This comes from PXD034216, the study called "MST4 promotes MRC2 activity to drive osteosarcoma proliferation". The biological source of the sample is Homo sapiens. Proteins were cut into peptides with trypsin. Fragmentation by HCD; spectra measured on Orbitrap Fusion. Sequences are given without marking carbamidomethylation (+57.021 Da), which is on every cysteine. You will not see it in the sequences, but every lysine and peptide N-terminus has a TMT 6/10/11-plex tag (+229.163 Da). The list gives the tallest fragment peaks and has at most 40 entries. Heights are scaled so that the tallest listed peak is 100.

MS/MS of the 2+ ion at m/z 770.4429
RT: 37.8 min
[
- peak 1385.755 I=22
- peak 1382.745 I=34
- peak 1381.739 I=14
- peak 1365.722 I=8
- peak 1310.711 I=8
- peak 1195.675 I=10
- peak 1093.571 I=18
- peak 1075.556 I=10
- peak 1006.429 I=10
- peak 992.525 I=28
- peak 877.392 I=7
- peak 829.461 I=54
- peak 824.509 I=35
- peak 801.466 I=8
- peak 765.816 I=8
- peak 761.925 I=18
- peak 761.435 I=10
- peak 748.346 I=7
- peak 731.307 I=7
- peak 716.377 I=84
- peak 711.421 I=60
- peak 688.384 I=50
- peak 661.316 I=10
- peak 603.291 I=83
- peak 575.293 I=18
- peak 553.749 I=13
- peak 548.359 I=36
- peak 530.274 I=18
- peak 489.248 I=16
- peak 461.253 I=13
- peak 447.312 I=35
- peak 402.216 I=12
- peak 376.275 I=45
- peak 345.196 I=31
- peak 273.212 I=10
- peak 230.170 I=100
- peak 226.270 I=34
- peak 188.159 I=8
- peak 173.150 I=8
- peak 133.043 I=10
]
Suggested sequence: DGSNIIYTAK (99%)
Formula: C63[13C]8H116N14[15N]2O21
Calculated monoisotopic mass: 1538.8710 Da
Bonds covered: 9 of 9
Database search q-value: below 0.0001
From protein: DnaJ homolog subfamily B member 4 (DNAJB4, Q9UDY4)
Taxon: Homo sapiens
Observed mass: 1538.871 Da
Residues the ladder does not order: none
What each peak is: 230.170 (tag ion), 345.196 (b1+), 376.275 (y1+), 402.216 (b2+), 447.312 (y2+), 461.253 (a3+), 489.248 (b3+), 548.359 (y3+), 575.293 (a4+), 603.291 (b4+), 688.384 (a5+), 711.421 (y4+), 716.377 (b5+), 761.435 (prec-H2O++), 761.925 (prec-NH3++), 801.466 (a6+), 824.509 (y5+), 829.461 (b6+), 992.525 (b7+), 1075.556 (b8-H2O+), 1093.571 (b8+), 1195.675 (y9+)